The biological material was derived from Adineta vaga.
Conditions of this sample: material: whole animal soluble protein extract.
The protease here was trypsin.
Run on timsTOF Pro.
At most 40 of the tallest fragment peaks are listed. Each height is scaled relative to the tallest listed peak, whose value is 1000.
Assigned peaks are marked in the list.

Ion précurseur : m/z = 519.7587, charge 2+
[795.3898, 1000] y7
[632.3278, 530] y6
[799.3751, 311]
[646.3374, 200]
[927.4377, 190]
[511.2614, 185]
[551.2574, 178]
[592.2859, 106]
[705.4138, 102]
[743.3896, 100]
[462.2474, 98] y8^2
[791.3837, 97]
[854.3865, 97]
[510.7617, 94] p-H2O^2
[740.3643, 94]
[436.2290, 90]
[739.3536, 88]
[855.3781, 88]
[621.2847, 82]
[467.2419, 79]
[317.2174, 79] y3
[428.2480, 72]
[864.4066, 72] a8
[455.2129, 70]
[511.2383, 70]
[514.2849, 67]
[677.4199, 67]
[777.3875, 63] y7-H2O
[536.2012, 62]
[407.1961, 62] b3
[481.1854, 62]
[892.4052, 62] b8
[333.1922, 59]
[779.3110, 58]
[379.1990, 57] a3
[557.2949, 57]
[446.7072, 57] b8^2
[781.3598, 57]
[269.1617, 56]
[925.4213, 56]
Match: DKYEADAVK [0.40]; or DKYGEEGLK [0.35]
Observed mass: 1037.503 Da